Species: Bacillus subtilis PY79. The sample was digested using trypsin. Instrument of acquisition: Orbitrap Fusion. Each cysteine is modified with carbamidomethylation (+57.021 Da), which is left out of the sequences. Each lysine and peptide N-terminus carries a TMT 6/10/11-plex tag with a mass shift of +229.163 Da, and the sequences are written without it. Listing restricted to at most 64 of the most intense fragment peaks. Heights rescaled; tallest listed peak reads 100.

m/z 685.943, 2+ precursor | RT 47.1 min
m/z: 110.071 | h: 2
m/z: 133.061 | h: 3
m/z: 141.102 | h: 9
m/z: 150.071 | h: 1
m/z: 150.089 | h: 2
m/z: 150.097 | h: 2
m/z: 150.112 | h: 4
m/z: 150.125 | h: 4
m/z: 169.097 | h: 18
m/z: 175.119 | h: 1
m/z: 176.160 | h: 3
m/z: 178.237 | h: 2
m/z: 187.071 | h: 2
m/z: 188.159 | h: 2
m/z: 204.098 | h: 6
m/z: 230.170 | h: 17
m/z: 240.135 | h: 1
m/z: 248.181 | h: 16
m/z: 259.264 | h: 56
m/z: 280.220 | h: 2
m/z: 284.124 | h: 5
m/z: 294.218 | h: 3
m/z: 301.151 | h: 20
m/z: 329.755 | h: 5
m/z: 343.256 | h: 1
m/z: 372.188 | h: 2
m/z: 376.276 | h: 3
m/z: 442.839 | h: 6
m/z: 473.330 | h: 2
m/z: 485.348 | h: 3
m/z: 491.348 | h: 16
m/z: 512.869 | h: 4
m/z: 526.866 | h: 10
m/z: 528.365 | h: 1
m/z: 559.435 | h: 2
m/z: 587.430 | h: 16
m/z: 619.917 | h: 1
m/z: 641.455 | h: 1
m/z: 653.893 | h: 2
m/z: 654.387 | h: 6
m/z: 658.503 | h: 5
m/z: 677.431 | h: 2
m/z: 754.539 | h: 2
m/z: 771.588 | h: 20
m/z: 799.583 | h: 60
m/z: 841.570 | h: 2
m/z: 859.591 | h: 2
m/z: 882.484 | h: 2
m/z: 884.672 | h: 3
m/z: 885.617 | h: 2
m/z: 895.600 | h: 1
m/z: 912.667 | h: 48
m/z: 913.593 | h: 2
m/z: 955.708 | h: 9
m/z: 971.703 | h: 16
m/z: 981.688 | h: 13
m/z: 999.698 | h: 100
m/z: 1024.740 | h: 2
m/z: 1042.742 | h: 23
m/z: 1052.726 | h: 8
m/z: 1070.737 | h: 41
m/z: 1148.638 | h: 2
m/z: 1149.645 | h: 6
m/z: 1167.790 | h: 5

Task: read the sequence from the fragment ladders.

The precursor ion at m/z 685.943 carries charge 2+, so its neutral mass is 1369.871 Da.

The y ladder begins at 19.018 (water plus a proton) and is read from the C-terminus:
y1 133.061: +114.043 = N
y2 204.098: +71.037 = A
y3 301.151: +97.053 = P
y4 372.188: +71.037 = A
Whole peptide (MH+) minus the last y ion: 998.69 = an unresolved gap

The b series is read from the N-terminus and starts from a proton (1.007):
b1 587.430: +586.423 = K(+229.16) with the terminal +229.16
b3 799.583: +212.153 = a gap that fits L/I + V (order open)
b4 912.667: +113.084 = L/I
b5 999.698: +87.031 = S
b6 1070.737: +71.039 = A
b7 1167.790: +97.053 = P
Going from the last b ion to the whole peptide (MH+ minus water): 185.08 = a gap that fits A + N, or G + Q (order open)

That gives K[gap 212.153]LSAPAN; these steps do not settle the rest. Leu and Ile weigh the same, so both are written L.

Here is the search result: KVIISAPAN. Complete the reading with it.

Gap 212.153 -> VI (212.152)
Whole peptide: calculated 1369.870 Da, measured 1369.871.

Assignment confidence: 99%
Ion assignments: 133.06 = y1; 204.10 = y2; 301.15 = y3; 372.19 = y4; 587.43 = b1; 799.58 = b3; 912.67 = b4; 999.70 = b5; 1070.74 = b6; 1167.79 = b7; 619.92 = b8^2+; 187.07 = y2-17; 284.12 = y3-17; 981.69 = b5-18; 491.35 = b5-18^2+; 1052.73 = b6-18; 526.87 = b6-18^2+; 559.44 = a1; 658.50 = a2; 771.59 = a3; 884.67 = a4; 971.70 = a5; 1042.74 = a6; 677.43 = precursor-17^2+; 141.10 = internal AP-28; 169.10 = internal AP; 240.14 = internal APA; 230.17 = cleaved tag